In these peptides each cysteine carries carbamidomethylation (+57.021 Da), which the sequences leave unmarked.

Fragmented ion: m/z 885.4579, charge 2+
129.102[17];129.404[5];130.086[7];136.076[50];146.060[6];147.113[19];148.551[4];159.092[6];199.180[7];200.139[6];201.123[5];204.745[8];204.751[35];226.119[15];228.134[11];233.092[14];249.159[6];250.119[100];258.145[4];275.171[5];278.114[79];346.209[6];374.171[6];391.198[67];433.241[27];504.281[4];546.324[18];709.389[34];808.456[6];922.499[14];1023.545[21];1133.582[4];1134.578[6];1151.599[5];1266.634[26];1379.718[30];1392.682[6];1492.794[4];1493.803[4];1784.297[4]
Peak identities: 147.113 is y1 | 275.171 is y2 | 346.209 is y3 | 433.241 is y4 | 546.324 is y5 | 709.389 is y6 | 808.456 is y7 | 922.499 is y8 | 1023.545 is y9 | 1151.599 is y10 | 1266.634 is y11 | 1379.718 is y12 | 1492.794 is y13 | 278.114 is b2 | 391.198 is b3 | 504.281 is b4 | 129.102 is y1-H2O | 130.086 is y1-NH3 | 258.145 is y2-NH3 | 1134.578 is y10-NH3 | 374.171 is b3-NH3 | 250.119 is a2 | 201.123 is internal LS | 136.076 is imm Y | 1493.803 is y13 M+1
Proposed sequence: NYILDQTNVYLSAQK
Conf.: secure, 99%
Modified residues: none | Formula: C79H124N20O26 | Matched intensity: 81% | Bond coverage: 13 of 14 | Observed mass: 1768.901 Da | Residues whose order the peaks leave open: N1-Y2

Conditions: The enzyme used for digestion was trypsin. The instrument was Q Exactive.